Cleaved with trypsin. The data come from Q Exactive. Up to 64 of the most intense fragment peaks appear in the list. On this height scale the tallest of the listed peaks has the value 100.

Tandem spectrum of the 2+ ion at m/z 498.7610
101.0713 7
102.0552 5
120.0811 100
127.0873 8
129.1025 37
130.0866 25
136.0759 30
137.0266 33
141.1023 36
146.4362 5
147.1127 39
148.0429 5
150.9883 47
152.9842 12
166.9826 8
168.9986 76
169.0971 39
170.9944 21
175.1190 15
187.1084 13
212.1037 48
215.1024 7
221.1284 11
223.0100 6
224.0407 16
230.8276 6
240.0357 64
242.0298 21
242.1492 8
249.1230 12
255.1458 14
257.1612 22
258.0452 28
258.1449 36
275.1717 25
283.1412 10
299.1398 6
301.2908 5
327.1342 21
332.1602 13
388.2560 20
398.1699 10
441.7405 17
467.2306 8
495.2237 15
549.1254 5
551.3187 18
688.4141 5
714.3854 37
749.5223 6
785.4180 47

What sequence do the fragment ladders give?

The 2+ precursor ion, m/z 498.7610, has neutral mass 995.507 Da.

The y-ion series, read from the C-terminus, with a start of 19.018 (water plus a proton):
y1 147.1127: +128.0949 = K
y2 275.1717: +128.0590 = Q
y3 388.2560: +113.0843 = L/I
y4 551.3187: +163.0627 = Y
y5 714.3854: +163.0667 = Y
y6 785.4180: +71.0326 = A
Interval from the last y ion to the full peptide (MH+): 211.10 = a mass that would fit N + P

b series (read from the N-terminus; start 1.007, a proton):
b? 212.1037: +211.0964 = a mass that would fit N + P
b? 283.1412: +71.0375 = A

Sequence with mass gaps: [211.0964 Da]AYYLQK. Each L may be isoleucine.

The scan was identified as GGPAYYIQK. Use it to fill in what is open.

Gap 211.0964 -> GGP (211.096)
Whole peptide: calculated 995.508 Da, measured 995.507.

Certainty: confident, 99%
Ion assignments: 212.1037 = b3, 785.4180 = y6, 147.1127 = y1, 714.3854 = y5, 129.1025 = y1-H2O, 258.1449 = y2-NH3, 136.0759 = immonium Y, 130.0866 = y1-NH3, 275.1717 = y2, 257.1612 = y2-H2O, 388.2560 = y3, 551.3187 = y4, 441.7405 = y7²⁺, 495.2237 = internal PAYY, 255.1458 = a4, 332.1602 = internal PAY, 283.1412 = b4, 398.1699 = internal AYY, 101.0713 = immonium Q